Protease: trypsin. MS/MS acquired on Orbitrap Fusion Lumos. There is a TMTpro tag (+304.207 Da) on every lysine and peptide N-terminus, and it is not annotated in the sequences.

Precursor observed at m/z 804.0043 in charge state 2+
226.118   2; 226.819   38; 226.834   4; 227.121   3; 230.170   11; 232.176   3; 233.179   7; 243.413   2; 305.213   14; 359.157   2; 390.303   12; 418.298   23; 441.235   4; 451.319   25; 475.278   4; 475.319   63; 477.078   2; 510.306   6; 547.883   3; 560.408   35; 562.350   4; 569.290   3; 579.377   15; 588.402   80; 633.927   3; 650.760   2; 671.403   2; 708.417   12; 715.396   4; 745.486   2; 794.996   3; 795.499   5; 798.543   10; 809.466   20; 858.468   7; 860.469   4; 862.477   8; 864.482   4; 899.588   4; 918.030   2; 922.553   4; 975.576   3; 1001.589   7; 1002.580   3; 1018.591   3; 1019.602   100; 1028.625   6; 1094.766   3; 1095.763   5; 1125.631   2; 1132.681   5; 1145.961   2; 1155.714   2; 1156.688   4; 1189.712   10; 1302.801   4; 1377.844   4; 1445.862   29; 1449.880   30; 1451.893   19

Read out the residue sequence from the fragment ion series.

The precursor sits at m/z 804.0043 with charge 2+, so the neutral mass is 1605.994 Da.

Beginning at water plus a proton (19.018), read the y ions from the C-terminus:
y1 451.319: +432.301 = K(+304.21)
y2 579.377: +128.058 = Q
y3 708.417: +129.040 = E
y4 809.466: +101.049 = T
y5 922.553: +113.087 = L/I
y6 1019.602: +97.049 = P
y7 1132.681: +113.079 = L/I
y8 1189.712: +57.031 = G
Subtracting the last y ion from MH+: 417.29 = L/I with the terminal +304.21

b series from the N-terminal end, starting value H+ (1.007):
b1 418.298: +417.291 = L/I with the terminal +304.21
b2 475.319: +57.021 = G
b3 588.402: +113.083 = L/I
b5 798.543: +210.141 = maybe L/I + P; order not shown
b6 899.588: +101.045 = T
b7 1028.625: +129.037 = E
b8 1156.688: +128.063 = Q
From the last b ion to the whole peptide (MH+ - H2O): 432.30 = K(+304.21)

Sequence matched: LGIPLTEQK (theoretical mass 1605.995 Da). The steps do not tell L from I, so the letters chosen there are not shown by the ladders.

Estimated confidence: 0.99
What each peak is: 305.213 intact tag, 359.157 int(TEQ), 390.303 a1, 418.298 b1, 441.235 int(PLTE), 451.319 y1, 475.319 b2, 510.306 y6^2, 560.408 a3, 562.350 y2-17, 569.290 int(PLTEQ), 579.377 y2, 588.402 b3, 708.417 y3, 794.996 precursor-18^2, 795.499 precursor-18^2+i, 798.543 b5, 809.466 y4, 899.588 b6, 922.553 y5, 1001.589 y6-18, 1002.580 y6-17, 1019.602 y6, 1028.625 b7, 1132.681 y7, 1156.688 b8, 1189.712 y8